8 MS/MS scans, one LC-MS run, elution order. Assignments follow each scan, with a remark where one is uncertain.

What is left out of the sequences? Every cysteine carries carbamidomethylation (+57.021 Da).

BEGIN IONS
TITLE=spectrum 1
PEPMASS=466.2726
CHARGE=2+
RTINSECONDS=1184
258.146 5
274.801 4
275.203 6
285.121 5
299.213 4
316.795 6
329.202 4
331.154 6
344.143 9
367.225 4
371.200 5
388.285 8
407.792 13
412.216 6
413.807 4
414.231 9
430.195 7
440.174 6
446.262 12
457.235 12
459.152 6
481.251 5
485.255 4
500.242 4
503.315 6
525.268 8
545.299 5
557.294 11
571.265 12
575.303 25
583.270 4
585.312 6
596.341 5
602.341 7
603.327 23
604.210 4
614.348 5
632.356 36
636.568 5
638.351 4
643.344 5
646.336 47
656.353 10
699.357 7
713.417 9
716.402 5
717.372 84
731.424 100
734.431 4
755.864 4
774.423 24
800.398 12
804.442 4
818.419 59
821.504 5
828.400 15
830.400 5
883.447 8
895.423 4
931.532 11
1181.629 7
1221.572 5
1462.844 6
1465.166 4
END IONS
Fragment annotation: y(2) 275.203, y(3) 388.285, y(4) 503.315, y(5) 632.356, y(6) 731.424, y(5)-H2O 614.348, y(6)-H2O 713.417, p 931.532, internal VED 344.143
Best candidate: SIVEDLKK 0.95
Looks chimeric with: LTAAEGLEK (2+, m/z 466.26): y(5) 575.303, y(6) 646.336, b(7) 656.353, y(7) 717.372, y(8) 818.419

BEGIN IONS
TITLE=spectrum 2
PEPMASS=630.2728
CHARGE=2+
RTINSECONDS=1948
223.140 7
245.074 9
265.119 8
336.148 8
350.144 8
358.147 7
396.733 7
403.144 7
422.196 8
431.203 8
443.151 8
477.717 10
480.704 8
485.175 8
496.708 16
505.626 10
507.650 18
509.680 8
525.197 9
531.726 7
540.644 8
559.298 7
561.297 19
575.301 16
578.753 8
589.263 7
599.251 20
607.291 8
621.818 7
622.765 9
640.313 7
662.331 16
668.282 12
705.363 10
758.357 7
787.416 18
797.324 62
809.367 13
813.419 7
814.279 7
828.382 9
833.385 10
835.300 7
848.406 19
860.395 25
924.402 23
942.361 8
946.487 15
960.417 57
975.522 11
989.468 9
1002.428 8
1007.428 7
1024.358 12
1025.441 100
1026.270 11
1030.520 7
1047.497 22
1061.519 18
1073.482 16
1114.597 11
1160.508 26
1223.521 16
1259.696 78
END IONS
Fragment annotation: y(5) 575.301, y(6) 662.331, y(7) 809.367, y(8) 924.402, y(9) 1025.441, y(8)-CH4SO 860.395, y(9)-H2O 1007.428
Best candidate: SFTDM(ox)SADELK 0.95

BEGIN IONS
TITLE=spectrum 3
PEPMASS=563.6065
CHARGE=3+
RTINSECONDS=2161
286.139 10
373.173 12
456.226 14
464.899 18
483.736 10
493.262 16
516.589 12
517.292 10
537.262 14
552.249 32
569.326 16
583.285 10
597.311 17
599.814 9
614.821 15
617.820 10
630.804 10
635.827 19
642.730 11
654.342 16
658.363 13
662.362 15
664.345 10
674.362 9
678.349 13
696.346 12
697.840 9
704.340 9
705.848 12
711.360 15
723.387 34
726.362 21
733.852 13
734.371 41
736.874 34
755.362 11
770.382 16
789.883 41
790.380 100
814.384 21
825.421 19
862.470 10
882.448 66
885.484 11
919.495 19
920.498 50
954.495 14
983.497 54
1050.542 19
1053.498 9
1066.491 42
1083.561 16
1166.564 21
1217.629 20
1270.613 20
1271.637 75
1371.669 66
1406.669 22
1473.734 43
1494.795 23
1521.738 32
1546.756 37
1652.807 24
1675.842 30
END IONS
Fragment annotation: -
Best candidate: not identified

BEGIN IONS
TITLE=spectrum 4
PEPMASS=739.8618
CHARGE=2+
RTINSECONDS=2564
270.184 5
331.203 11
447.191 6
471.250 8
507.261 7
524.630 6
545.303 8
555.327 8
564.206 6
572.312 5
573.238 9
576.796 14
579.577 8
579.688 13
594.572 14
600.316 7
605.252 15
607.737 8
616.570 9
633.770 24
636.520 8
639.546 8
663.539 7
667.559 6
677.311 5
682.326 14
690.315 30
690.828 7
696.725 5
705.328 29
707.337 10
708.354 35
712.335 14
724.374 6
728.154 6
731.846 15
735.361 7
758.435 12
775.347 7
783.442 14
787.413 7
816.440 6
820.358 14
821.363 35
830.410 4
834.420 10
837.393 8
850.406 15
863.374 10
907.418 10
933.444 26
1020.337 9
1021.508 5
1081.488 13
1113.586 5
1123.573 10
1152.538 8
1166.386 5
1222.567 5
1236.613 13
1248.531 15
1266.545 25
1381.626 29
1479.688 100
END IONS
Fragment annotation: y(4) 545.303, y(5) 705.328, y(6) 820.358, y(7) 933.444, y(10) 1266.545, y(10)^2 633.770, y(11)^2 690.315, b(3) 270.184, y(10)-H2O 1248.531, internal IGEM(ox) 447.191
Best candidate: VIGEM(ox)IDCEIQR 0.85; alternatively other 0.15

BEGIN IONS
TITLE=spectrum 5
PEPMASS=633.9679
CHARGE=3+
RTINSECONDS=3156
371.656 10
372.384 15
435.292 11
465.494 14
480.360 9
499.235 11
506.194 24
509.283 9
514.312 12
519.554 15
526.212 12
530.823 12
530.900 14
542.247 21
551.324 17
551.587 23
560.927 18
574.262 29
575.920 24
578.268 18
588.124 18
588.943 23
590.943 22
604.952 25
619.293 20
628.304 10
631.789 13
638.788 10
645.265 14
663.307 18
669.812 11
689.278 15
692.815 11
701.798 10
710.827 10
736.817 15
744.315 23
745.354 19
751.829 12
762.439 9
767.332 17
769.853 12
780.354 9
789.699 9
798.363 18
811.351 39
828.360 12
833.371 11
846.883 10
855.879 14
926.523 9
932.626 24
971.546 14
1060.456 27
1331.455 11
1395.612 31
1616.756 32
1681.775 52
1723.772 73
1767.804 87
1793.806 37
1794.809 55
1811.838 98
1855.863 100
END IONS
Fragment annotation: -
Best candidate: not identified

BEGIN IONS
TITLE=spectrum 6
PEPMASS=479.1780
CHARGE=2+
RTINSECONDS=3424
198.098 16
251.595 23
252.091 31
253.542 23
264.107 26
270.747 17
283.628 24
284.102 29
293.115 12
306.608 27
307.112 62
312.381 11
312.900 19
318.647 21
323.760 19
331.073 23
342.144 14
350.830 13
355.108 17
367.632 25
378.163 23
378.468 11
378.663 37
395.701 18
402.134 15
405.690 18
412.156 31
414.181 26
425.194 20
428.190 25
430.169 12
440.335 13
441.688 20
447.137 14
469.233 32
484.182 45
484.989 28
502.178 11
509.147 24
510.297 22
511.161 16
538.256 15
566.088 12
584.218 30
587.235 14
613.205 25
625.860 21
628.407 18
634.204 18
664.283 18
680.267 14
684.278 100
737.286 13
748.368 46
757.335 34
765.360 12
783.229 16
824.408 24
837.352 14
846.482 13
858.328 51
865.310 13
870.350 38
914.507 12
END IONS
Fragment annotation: -
Best candidate: no reliable match

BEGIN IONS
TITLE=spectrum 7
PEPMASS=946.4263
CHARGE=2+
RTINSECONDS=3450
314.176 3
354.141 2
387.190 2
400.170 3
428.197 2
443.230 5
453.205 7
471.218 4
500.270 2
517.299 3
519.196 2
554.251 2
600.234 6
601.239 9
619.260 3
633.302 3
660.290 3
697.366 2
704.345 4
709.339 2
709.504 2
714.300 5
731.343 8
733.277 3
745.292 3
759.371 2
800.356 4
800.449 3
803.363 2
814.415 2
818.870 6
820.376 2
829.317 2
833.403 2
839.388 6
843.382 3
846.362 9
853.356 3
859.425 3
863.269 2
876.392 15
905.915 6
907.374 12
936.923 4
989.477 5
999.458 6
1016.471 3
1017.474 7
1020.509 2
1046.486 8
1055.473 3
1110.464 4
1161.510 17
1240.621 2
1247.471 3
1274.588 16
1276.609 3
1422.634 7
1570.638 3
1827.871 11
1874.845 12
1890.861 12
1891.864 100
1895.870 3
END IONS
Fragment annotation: y(6) 633.302, y(7) 704.345, y(9) 989.477, y(11) 1161.510, b(6) 731.343, p 1891.864
Best candidate: YGIAYYGDREADASGQR 0.45; alternatively other 0.55

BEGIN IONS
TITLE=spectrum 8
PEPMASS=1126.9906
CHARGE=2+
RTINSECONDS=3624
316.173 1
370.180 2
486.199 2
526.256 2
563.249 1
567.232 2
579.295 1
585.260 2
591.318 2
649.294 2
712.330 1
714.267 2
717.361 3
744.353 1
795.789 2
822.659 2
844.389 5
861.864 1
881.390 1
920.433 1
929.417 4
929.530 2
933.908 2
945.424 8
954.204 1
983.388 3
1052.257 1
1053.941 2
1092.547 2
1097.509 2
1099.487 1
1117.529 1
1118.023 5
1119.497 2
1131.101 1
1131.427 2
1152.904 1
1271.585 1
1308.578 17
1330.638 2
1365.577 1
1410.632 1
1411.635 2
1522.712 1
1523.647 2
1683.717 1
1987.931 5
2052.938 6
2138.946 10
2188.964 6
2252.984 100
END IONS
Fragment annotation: y(12) 1308.578, y(14) 1522.712, y(20) 2138.946, b(8) 844.389, b(9) 945.424, y(17)-NH3^2 933.908, y(19)-CH4SO 1987.931, b(7)-NH3 714.267
Best candidate: NSPADVM(ox)LTPDIGPM(ox)YDGAEK 0.60; alternatively other 0.40

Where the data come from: Digestion protease: trypsin. Instrument = timsTOF Pro.